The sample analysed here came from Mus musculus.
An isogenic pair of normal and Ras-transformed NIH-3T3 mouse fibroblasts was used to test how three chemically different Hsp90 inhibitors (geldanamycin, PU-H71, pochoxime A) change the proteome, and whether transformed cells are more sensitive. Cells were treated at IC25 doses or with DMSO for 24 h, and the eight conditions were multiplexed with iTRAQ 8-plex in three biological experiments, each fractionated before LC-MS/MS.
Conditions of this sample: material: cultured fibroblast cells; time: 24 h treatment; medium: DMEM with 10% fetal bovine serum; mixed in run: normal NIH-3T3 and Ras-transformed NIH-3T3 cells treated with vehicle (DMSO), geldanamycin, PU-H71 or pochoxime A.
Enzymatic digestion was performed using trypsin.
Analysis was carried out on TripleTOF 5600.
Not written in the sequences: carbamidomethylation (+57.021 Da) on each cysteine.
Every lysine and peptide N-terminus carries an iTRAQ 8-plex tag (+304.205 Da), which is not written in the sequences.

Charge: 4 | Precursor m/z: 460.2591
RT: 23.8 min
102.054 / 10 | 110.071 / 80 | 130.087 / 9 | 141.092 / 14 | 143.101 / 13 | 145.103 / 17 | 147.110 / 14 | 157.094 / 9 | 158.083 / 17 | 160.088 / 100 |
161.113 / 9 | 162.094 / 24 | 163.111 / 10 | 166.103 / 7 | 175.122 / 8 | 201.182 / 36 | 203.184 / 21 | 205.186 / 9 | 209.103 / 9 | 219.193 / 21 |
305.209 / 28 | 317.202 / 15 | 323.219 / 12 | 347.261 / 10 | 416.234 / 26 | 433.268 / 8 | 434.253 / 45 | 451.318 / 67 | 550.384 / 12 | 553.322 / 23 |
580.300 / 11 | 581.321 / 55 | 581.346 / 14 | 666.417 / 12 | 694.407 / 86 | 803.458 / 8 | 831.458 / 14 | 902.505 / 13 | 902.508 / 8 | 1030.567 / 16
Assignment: EFLHAQEEVK
Assignment confidence: 99%
Runners-up: none
Mods: only the fixed ones | Calculated mass: 1837.0195 Da | Precursor mass error: -6.6 ppm | Explained intensity: 55% | Protein: 26S proteasome regulatory subunit 6B (Psmc4, P54775) | Protein positions: 71-80 | Organism: Mus musculus
Interpreted peaks: y1 (451.318), y2 (550.384), b1 (434.253), b2 (581.321), b3 (694.407), b4 (831.458), b4++ (416.234), b5 (902.505), b6 (1030.567), b7++ (580.300), a2 (553.322), a3 (666.417), internal-HA (209.103), imm(E) (102.054), imm(H) (110.071), tag ion (305.209)